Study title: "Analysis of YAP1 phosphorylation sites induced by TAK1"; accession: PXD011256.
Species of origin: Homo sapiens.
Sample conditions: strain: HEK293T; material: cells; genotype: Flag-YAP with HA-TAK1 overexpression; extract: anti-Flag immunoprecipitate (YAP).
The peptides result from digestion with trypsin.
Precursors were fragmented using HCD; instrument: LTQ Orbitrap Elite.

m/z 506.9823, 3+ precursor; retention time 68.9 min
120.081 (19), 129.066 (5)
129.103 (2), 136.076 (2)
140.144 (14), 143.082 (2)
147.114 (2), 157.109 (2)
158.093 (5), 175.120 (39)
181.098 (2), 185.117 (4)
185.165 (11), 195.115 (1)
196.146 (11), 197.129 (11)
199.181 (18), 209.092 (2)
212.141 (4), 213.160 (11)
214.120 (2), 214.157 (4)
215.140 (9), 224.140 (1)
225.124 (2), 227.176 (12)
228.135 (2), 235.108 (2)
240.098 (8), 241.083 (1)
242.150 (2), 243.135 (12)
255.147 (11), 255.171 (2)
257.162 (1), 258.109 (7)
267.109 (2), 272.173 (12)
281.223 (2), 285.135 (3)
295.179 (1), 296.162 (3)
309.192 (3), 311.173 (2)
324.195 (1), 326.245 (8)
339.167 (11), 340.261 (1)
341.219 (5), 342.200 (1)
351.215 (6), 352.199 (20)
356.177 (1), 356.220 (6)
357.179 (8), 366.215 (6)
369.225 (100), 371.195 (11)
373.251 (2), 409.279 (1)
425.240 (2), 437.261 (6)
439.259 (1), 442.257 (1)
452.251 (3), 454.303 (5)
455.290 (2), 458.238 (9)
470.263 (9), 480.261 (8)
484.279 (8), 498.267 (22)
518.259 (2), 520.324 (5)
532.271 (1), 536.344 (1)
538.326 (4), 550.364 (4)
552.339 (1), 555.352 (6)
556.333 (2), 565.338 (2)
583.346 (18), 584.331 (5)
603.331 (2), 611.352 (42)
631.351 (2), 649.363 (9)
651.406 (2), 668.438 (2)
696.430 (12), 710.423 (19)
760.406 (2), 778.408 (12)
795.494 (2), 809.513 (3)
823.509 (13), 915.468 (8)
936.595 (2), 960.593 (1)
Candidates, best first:
1. LLEQVLLVLEPPR 0.99
Modified residues: none
Precursor mass error: +4.6 ppm
Cleavages seen: 11 of 12
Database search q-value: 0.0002
Order taken from the database: none
Peaks accounted for:
157.11,y1-H2O
158.09,y1-NH3
175.12,y1
185.12,y3++
185.17,internal-VL-CO
195.12,internal-PP
199.18,a2
213.16,internal-VL
215.14,internal-LE-CO
225.12,internal-LE-H2O
227.18,b2
228.14,internal-QV
240.10,internal-EQ-H2O
243.14,internal-LE
255.15,y2-NH3
258.11,internal-EQ
272.17,y2
326.25,internal-VLL
339.17,internal-EQV-H2O
341.22,internal-QVL
351.22,y3-H2O
352.20,y3-NH3
356.22,b3
357.18,internal-EQV
369.23,y3
371.20,internal-LEQ
439.26,internal-VLEP
454.30,internal-QVLL
455.29,internal-LVLE
470.26,internal-LEQV
480.26,y4-H2O
484.28,b4
498.27,y4
555.35,a5
565.34,b5-H2O
583.35,b5
611.35,y5
668.44,a6
696.43,b6
710.42,y6
809.51,b7
823.51,y7
936.60,y8